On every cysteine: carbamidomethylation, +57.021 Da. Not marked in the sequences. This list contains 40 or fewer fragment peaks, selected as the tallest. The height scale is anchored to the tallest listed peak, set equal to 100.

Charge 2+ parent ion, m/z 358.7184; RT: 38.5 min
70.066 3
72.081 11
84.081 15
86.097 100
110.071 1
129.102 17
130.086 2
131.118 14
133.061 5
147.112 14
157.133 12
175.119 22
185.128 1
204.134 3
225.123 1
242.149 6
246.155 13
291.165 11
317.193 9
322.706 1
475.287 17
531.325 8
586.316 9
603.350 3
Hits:
1. LQAISGK (99%)
Modified residues: none | Elemental formula: C31H57N9O10 | Share of listed intensity explained: 70% | Bonds covered: 5 of 6 | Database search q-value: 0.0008 | Protein match: ATPase (PP_0919, Q88PD1) | Organism: Pseudomonas putida | Observed mass: 715.422 Da
Ions assigned: {"imm(K-NH3)": 84.081, "imm(L/I)": 86.097, "y1-H2O": 129.102, "y1-NH3": 130.086, "y1": 147.112, "internal AI-CO": 157.133, "internal AI": 185.128, "y2": 204.134, "b2-NH3": 225.123, "b2": 242.149, "y3": 291.165, "y5": 475.287, "y6-NH3": 586.316, "y6": 603.350}

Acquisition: Source species: Pseudomonas putida KT2440. The study asks how loss of the tRNA pseudouridine synthases TruA or RluA changes the proteome of Pseudomonas putida, in relation to an elevated mutation frequency. Wild-type, truA deletion and rluA deletion strains were grown in three independent cultures each to mid-log phase and compared by label-free whole-cell proteomics. Conditions of this sample: strain: PaW85 (KT2440 isogenic); material: whole cells; genotype: wild type; medium: M9 glucose + casamino acids; time: mid-log phase. Enzyme used for proteolysis: trypsin. Instrument for these spectra: LTQ Orbitrap XL.